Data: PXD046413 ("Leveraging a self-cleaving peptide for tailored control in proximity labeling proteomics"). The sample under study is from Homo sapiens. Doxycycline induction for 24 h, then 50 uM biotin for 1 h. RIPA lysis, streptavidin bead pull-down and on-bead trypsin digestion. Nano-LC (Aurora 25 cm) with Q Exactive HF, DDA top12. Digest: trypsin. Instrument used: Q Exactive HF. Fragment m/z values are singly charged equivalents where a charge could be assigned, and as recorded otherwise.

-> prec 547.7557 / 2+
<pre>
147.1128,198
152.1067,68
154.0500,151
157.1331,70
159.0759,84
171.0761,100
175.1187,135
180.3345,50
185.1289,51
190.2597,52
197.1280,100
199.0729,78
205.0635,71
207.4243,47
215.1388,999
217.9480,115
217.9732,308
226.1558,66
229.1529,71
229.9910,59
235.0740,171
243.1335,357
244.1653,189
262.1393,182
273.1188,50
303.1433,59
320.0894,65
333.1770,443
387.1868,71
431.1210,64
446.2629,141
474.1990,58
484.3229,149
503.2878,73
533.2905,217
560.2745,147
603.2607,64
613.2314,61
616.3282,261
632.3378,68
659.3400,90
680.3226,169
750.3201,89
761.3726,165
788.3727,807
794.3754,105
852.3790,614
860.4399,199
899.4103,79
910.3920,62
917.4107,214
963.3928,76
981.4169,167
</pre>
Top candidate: LEGDM(ox)SLADK
Posterior probability: 0.99
Competing matches: none found
PTMs: oxidation on M5; Elemental formula: C44H75N11O19S; Calculated monoisotopic mass: 1093.4961 Da; Precursor error: +0.6 ppm; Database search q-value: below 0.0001; Protein match: Protein AHNAK2 (AHNAK2, Q8IVF2); Species: Homo sapiens; Order not fixed by the main ion series: G3-D4
Annotation:
<pre>
147.1128,198 "y1"
152.1067,68 "none"
154.0500,151 "none"
157.1331,70 "internal-LA-CO"
159.0759,84 "none"
171.0761,100 "none"
175.1187,135 "none"
180.3345,50 "none"
185.1289,51 "internal-LA"
190.2597,52 "none"
197.1280,100 "none"
199.0729,78 "none"
205.0635,71 "none"
207.4243,47 "none"
215.1388,999 "a2"
217.9480,115 "none"
217.9732,308 "none"
226.1558,66 "none"
229.1529,71 "none"
229.9910,59 "none"
235.0740,171 "internal-M(ox)S"
243.1335,357 "b2"
244.1653,189 "none"
262.1393,182 "y2"
273.1188,50 "none"
303.1433,59 "none"
320.0894,65 "internal-GDM(ox)"
333.1770,443 "y3"
387.1868,71 "internal-SLAD"
431.1210,64 "none"
446.2629,141 "y4"
474.1990,58 "none"
484.3229,149 "none"
503.2878,73 "none"
533.2905,217 "y5"
560.2745,147 "none"
603.2607,64 "none"
613.2314,61 "none"
616.3282,261 "y6-CH4SO"
632.3378,68 "none"
659.3400,90 "none"
680.3226,169 "y6"
750.3201,89 "none"
761.3726,165 "none"
788.3727,807 "y8-CH4SO"
794.3754,105 "none"
852.3790,614 "y8"
860.4399,199 "none"
899.4103,79 "none"
910.3920,62 "none"
917.4107,214 "none"
963.3928,76 "none"
981.4169,167 "y9"
</pre>